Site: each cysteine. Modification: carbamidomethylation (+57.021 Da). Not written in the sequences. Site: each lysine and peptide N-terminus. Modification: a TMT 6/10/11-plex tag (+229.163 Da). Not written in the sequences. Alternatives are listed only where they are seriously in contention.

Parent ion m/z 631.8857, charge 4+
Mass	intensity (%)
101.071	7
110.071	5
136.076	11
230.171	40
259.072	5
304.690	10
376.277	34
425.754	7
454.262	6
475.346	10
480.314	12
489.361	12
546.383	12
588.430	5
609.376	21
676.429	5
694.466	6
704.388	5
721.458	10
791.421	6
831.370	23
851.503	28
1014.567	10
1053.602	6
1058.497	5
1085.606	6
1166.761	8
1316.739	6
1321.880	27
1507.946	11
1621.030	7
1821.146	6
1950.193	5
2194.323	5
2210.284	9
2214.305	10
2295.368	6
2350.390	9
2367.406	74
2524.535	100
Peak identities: 230.171 whole tag | 376.277 y1 | 704.388 b4 | 791.421 b5 | 1321.880 y6 | 1507.946 y8 | 1621.030 y9 | 1821.146 y11 | 1950.193 y12 | 2194.323 y14 | 2524.535 prec
Peptide candidates:
#1 TMLESLIADKSGSKK (confidence 99%)
Molecular formula: C100[13C]16H202N22[15N]4O32S
Calculated mass: 2523.5117 Da
Precursor mass error: +0.8 ppm
Intensity explained: 42%
Cleavages seen: 8 of 14
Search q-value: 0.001
Observed mass: 2523.514 Da

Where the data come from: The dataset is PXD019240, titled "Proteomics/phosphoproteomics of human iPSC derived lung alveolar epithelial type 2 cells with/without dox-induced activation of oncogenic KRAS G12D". Organism(s): Homo sapiens. Conditions of this sample: strain: iPSC line with NKX2-1 GFP and SFTPC tdTomato reporters; material: iPSC-derived alveolar epithelial type 2 cells; genotype: doxycycline-inducible KRAS G12D in AAVS1; extract: whole proteome; tmt mix: doxycycline vs vehicle. Proteins were cut into peptides with trypsin. Acquisition instrument: Q Exactive HF-X. The peak lists were processed by MaxQuant, which moves fragments of known charge to their 1+ m/z.